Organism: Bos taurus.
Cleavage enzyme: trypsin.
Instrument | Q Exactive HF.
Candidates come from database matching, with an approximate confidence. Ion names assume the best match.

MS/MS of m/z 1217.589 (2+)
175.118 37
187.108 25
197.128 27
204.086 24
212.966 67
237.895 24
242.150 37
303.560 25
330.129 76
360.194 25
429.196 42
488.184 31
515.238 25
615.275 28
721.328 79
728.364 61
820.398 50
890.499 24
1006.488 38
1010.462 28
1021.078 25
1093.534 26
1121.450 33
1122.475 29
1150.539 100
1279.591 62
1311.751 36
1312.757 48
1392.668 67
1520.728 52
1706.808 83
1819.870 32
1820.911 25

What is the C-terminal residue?
R, arginine.

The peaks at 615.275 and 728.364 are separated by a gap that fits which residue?
The residue matching the gap of 113.089 is leucine or isoleucine (L/I), residue mass 113.084.

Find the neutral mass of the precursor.
2433.163 Da. Working: subtract the proton mass 1.00728 from the m/z, then multiply by 2.

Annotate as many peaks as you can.
175.118 y1 +R; 360.194 y3 +GQ; 721.328 y6 +TME; 820.398 y7 +V; 1006.488 y9 +SV; 1093.534 y10 +S; 1150.539 y11 +G; 1279.591 y12 +E; 1392.668 y13 +L; 1520.728 y14 +Q; 1706.808 y15 +W; 1819.870 y16 +L; 330.129 b3 +DVD; 429.196 b4 +V; 615.275 b5 +W; 728.364 b6 +L; 187.108 a2; 242.150 int(QL)

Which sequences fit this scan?
DVDVWLWQLEGSSVVTMEGQR
Est. probability: 0.99
Alternative assignments: none in contention

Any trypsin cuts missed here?
No.

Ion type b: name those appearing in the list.
b3, b4, b5 and b6.